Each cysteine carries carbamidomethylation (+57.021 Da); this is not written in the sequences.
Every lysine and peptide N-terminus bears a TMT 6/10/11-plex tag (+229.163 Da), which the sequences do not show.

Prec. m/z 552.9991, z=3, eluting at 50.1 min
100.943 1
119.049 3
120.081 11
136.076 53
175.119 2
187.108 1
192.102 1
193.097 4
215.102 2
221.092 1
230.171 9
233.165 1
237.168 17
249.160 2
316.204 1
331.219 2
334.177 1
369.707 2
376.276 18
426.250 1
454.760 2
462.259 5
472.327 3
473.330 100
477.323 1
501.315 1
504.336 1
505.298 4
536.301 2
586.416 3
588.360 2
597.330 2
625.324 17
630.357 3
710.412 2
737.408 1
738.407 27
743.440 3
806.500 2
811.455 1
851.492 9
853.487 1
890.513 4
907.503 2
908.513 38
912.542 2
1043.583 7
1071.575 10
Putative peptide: TMYLLGYIPK
Certainty: 99%
Mods: only the fixed ones; Precursor error: +1.7 ppm; Share of listed intensity explained: 84%; Cleavages seen: 9 of 9; Source protein: Coatomer subunit beta' (Copb2, O35142); Neutral mass: 1655.975 Da; Residues the ladder does not order: none
Identified fragments: 376.28 is y1, 473.33 is y2, 237.17 is y2++, 586.42 is y3, 806.50 is y5, 331.22 is b1, 462.26 is b2, 625.32 is b3, 738.41 is b4, 851.49 is b5, 908.51 is b6, 1071.58 is b7, 597.33 is a3, 710.41 is a4, 1043.58 is a7, 193.10 is internal GY-CO, 221.09 is internal GY, 334.18 is internal LGY, 136.08 is immonium Y, 230.17 is tag ion

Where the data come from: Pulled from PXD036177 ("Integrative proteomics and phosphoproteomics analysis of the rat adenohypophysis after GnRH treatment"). Sample origin: Rattus norvegicus. Sample conditions: material: adenohypophysis; multiplexed conditions: negative control and GnRH (gonadorelin) treated. Digest: trypsin. Note that the data were acquired on Q Exactive HF with HCD fragmentation.